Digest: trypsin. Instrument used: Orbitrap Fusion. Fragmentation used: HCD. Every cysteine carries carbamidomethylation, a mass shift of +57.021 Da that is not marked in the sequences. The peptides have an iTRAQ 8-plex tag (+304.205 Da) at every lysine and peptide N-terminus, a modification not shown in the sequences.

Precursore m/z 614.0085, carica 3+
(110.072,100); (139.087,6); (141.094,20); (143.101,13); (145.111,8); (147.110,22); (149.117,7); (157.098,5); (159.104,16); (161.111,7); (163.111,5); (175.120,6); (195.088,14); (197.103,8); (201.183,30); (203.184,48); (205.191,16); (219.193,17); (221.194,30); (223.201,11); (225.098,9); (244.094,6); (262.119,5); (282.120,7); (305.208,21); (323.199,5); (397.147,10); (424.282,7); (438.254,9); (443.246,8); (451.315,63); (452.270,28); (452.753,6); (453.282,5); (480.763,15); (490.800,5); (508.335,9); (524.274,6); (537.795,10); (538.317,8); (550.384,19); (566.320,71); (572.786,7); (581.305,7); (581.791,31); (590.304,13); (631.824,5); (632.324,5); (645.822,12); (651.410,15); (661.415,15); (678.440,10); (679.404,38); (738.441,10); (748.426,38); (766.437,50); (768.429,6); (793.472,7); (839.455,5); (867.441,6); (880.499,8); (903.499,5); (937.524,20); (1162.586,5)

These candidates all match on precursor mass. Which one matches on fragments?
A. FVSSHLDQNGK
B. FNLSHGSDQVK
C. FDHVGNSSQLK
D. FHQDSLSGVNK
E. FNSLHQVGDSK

B, i.e. FNLSHGSDQVK. Counting the matched b and y ions gives 2 for A, 17 for B, 1 for C, 1 for D and 6 for E.

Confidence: confident, 99%
Identified fragments: 110.072 (imm. H); 566.320 (b2); 451.315 (y1); 766.437 (b4); 748.426 (b4-H2O); 679.404 (b3); 581.791 (b8++); 937.524 (y6); 550.384 (y2); 651.410 (a3); 661.415 (y3-NH3); 480.763 (b6++); 195.088 (internal HG); 645.822 (b9++); 738.441 (a4); 537.795 (y7++); 397.147 (internal HGSD); 678.440 (y3); 225.098 (internal SH); 880.499 (y5); 443.246 (b5-H2O++); 197.103 (internal SH-CO); 424.282 (a1); 793.472 (y4); 282.120 (internal SHG); 581.305 (y8++); 572.786 (b8-H2O++); 244.094 (internal DQ); 524.274 (b7++); 1162.586 (b8); 903.499 (b5)